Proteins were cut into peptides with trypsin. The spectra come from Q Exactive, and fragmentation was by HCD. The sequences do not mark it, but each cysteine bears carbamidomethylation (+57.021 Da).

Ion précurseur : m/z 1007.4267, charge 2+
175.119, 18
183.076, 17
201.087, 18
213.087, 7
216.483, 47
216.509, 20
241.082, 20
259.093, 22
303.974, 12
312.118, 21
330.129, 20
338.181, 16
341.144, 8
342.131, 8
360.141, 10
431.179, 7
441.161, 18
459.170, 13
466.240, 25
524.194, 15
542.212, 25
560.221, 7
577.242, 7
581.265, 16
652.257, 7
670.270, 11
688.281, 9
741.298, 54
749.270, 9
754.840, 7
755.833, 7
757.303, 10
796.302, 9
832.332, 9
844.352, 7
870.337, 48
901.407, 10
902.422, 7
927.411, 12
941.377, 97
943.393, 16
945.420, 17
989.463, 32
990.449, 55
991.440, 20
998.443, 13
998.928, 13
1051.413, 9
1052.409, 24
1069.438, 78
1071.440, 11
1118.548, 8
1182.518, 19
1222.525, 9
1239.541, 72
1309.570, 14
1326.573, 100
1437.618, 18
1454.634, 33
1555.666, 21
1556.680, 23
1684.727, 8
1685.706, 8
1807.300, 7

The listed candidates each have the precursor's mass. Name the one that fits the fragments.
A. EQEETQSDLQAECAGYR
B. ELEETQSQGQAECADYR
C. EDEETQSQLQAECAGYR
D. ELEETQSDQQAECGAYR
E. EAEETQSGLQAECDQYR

Answer: E
A count of matched b and y ions gives 5 for A, 4 for B, 3 for C, 3 for D and 21 for E.

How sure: 99%
Interpreted peaks: 175.119 [y_1] | 183.076 [b_2-H2O] | 201.087 [b_2] | 241.082 [int EE-H2O] | 259.093 [int EE] | 312.118 [b_3-H2O] | 330.129 [b_3] | 338.181 [y_2] | 342.131 [int EET-H2O] | 360.141 [int EET] | 431.179 [a_4] | 441.161 [b_4-H2O] | 459.170 [b_4] | 466.240 [y_3] | 542.212 [b_5-H2O] | 560.221 [b_5] | 581.265 [y_4] | 670.270 [b_6-H2O] | 688.281 [b_6] | 741.298 [y_5] | 757.303 [b_7-H2O] | 832.332 [b_8] | 870.337 [y_6] | 927.411 [b_9-H2O] | 941.377 [y_7] | 945.420 [b_9] | 1052.409 [y_8-NH3] | 1069.438 [y_8] | 1182.518 [y_9] | 1222.525 [y_10-NH3] | 1239.541 [y_10] | 1326.573 [y_11] | 1437.618 [y_12-NH3] | 1454.634 [y_12] | 1555.666 [y_13] | 1556.680 [y_13 isotope] | 1684.727 [y_14]